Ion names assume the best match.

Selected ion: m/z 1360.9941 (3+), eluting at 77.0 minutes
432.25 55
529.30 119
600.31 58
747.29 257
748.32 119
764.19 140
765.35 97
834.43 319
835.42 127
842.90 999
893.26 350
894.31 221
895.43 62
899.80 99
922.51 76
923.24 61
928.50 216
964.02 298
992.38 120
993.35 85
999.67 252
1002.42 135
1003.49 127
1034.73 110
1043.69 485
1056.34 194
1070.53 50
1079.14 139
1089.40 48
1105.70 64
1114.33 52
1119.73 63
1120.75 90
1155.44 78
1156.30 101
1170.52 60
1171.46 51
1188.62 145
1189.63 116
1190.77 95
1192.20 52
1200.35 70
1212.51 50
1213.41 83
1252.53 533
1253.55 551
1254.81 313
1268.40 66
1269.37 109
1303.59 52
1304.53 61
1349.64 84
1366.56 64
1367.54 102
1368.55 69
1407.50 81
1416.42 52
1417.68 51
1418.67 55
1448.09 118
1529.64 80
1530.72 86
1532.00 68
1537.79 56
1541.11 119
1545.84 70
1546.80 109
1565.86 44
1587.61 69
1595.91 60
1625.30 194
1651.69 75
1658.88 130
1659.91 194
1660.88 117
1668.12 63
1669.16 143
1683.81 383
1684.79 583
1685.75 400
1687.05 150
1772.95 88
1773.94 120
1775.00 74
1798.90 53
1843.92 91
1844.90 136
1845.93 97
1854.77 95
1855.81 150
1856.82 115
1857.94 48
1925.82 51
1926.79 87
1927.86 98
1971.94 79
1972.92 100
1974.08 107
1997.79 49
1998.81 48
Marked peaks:
  764.19 y6+
  893.26 y7+
  992.38 y8+
  1155.44 y9+
  1252.53 y10+
  1366.56 y11+
  1529.64 y12+
  1683.81 y14+
  1854.77 y16+
  1925.82 y17+
  1119.73 y20++
  529.30 b3+
  600.31 b4+
  834.43 b6+
  1002.42 b8+
  1089.40 b9+
  1188.62 b10+
  1303.59 b11+
  1417.68 b12+
  1545.84 b13+
  1658.88 b14+
  1772.95 b15+
  1843.92 b16+
  1971.94 b17+
  1114.33 b20++
  1170.52 b10-H2O+
  747.29 b5+ or y6-NH3+
  835.42 b6+ isotope
  894.31 y7+ isotope
  993.35 y8+ isotope
  1171.46 b10-H2O+ isotope
  1189.63 b10+ isotope
  1418.67 b12+ isotope
  1530.72 y12+ isotope
  1972.92 b17+ isotope
Suggested sequence: [+229.1629]-IADAFSPASVDNQLNAQLAAGNPGYNPYVEC[+57.0215]QDSVR [high]
PTMs: a TMT 6/10/11-plex tag on the N-terminus and carbamidomethylation on C31 | Precursor mass error: +2.9 ppm | Explained intensity: 33% | Backbone bonds with an ion: 23 of 35 | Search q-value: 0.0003 | Species: Homo sapiens | Precursor neutral mass: 4079.960 Da | Residues whose order the peaks leave open: I1-D3, F5-S6, P7-A8, L18-A19, G21-N22, P23-G24, C31-R36

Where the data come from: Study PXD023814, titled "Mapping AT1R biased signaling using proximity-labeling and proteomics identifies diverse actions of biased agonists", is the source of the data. The sample was prepared from Homo sapiens. The digestion used trypsin. The peptide ions were fragmented by CID. Low-resolution MS/MS; allow 0.5 m/z on fragment masses.